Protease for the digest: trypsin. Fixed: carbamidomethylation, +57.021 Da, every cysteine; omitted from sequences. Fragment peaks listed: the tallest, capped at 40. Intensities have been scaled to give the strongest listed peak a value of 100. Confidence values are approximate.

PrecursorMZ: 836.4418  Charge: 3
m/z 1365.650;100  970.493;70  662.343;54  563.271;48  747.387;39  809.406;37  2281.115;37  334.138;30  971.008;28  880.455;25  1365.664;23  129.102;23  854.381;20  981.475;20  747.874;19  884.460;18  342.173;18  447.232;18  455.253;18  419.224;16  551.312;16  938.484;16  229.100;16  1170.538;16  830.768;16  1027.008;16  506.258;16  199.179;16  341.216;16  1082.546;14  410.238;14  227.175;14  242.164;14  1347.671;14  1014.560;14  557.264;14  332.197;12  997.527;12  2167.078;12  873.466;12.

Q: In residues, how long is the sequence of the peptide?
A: 25 residues long.

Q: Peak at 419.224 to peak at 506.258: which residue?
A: The difference is 87.034, which corresponds to serine (S), residue mass 87.032.

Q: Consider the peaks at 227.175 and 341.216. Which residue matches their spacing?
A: The spacing comes out at 114.041. That corresponds to asparagine (N), residue mass 114.043.

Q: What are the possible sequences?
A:
* ILNNLSM(ox)VIKPGETTAFVGSSGAGK, 99%

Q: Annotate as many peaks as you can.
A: {"y(1)-H2O": 129.102, "a(2)": 199.179, "b(2)": 227.175, "y(4)": 332.197, "internal SM(ox)V": 334.138, "b(3)": 341.216, "internal LNN": 342.173, "y(5)": 419.224, "internal LSM(ox)V": 447.232, "b(4)": 455.253, "y(6)": 506.258, "b(5)-NH3": 551.312, "y(7)": 563.271, "y(8)": 662.343, "y(16)(2+)": 747.387, "y(9)": 809.406, "parent-NH3(3+)": 830.768, "y(10)": 880.455, "b(8)-NH3": 884.460, "y(20)-CH4SO(2+)": 938.484, "y(20)(2+)": 970.493, "y(20)(2+) isotope": 971.008, "y(11)": 981.475, "b(9)-NH3": 997.527, "b(9)": 1014.560, "y(21)(2+)": 1027.008, "y(12)": 1082.546, "y(15)-H2O": 1347.671, "y(15)": 1365.664, "y(22)": 2167.078, "y(23)": 2281.115}

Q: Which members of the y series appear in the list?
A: y4, y5, y6, y7, y8, y9, y10, y11, y12, y15, y16, y20, y21, y22 and y23.